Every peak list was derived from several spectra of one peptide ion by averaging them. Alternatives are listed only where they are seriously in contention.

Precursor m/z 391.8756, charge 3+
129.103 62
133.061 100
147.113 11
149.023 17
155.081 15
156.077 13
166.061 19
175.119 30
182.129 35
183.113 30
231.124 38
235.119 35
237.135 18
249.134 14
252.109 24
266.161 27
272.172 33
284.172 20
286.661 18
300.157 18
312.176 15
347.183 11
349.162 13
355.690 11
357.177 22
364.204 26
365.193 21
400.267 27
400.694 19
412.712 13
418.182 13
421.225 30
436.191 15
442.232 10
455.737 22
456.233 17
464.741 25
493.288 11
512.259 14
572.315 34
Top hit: KHNLPHNSLN, probability 0.99
Molecular formula: C50H80N18O15 | Calculated mass: 1172.6051 Da | Explained intensity: 36% | Bonds covered: 6 of 9 | Protein: Fructose-bisphosphate aldolase class 2 (fbaA, P0AB71) | Position in protein: 252-261 | Stretches of unproven order: K1-H2, N3-L4, P5-H6
Labelled peaks: 133.061 is y1+ | 421.225 is b7++ | 266.161 is b2+ | 364.204 is b6++ | 464.741 is b8++ | 455.737 is b8-H2O++ | 365.193 is internal HNL | 456.233 is b8-NH3++ | 436.191 is internal PHNS | 249.134 is b2-NH3+ | 349.162 is internal PHN | 412.712 is b7-NH3++ | 355.690 is b6-NH3++ | 493.288 is b4+

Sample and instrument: The biological material was derived from Escherichia coli. Fragmentation used: HCD.